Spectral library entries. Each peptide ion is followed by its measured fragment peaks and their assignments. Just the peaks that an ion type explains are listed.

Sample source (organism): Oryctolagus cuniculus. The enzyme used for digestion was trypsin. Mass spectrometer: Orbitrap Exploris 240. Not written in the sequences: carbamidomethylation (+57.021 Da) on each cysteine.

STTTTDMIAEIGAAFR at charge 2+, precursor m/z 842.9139
120.0808 (I=999)(imm. F)  175.1197 (I=588)(y1)
272.1252 (I=234)(b3-18)  521.2869 (I=347)(y5)
634.3686 (I=299)(y6)  763.4163 (I=320)(y7)
834.4498 (I=885)(y8)  947.5334 (I=661)(y9)
1078.5773 (I=362)(y10)  1193.6062 (I=361)(y11)
1294.6479 (I=296)(y12)
ID confidence: 99%

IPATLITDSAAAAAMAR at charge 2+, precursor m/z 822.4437
141.1024 (I=118)(int PA-28)  169.0974 (I=225)(int PA)
175.1194 (I=359)(y1)  183.1493 (I=154)(a2)
197.1276 (I=108)(int TL-18)  211.1445 (I=166)(b2)
215.1391 (I=144)(int TL)  252.1330 (I=193)(int PAT-18)
270.1452 (I=297)(int PAT)  355.2346 (I=132)(a4)
365.2204 (I=299)(b4-18)  383.2293 (I=392)(b4)
468.3189 (I=135)(a5)  496.3146 (I=181)(b5)
661.3456 (I=146)(y7)  819.4155 (I=408)(y9)
934.4453 (I=318)(y10)  1035.4896 (I=999)(y11)
1148.5756 (I=645)(y12)  1261.6672 (I=254)(y13)
1362.7076 (I=198)(y14)  1433.7468 (I=196)(y15)
ID confidence: 99%

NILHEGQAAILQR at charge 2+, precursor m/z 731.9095
110.0714 (I=999)(imm. H)  175.1192 (I=738)(y1)
200.1395 (I=762)(a2)  228.1347 (I=656)(b2)
524.2852 (I=179)(b10^2)  561.8054 (I=381)(y10^2)
856.5014 (I=717)(y8)  985.5443 (I=746)(y9)
1122.6025 (I=660)(y10)  1235.6969 (I=213)(y11)
ID confidence: 99%